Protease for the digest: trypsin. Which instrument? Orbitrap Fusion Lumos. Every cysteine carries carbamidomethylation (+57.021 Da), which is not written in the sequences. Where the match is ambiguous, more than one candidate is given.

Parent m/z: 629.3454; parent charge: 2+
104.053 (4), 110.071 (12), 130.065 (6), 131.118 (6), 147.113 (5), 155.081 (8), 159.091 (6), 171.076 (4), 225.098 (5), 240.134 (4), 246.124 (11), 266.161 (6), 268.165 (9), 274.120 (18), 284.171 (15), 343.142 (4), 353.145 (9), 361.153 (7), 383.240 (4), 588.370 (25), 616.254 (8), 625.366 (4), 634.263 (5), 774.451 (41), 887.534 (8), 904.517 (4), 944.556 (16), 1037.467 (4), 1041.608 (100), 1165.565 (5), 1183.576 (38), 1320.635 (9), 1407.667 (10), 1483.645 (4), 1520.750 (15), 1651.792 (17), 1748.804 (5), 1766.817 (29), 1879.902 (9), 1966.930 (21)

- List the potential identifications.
  ESPGLWGASILK (99%)

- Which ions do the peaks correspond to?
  [(147.113, "y1"), (155.081, "int(PG)"), (159.091, "immonium W"), (268.165, "int(PGL)"), (353.145, "b4-H2O"), (588.370, "y6"), (774.451, "y7"), (887.534, "y8"), (944.556, "y9"), (1041.608, "y10")]

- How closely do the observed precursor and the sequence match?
  Theoretical m/z 629.3455; mass error -0.2 ppm.

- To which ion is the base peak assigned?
  The peak at m/z 1041.608 belongs to y10, i.e. the last 10 residues (PGLWGASILK), charge 1+.

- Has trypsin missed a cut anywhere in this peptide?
  It has none.

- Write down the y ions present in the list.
  y1, y6, y7, y8, y9 and y10.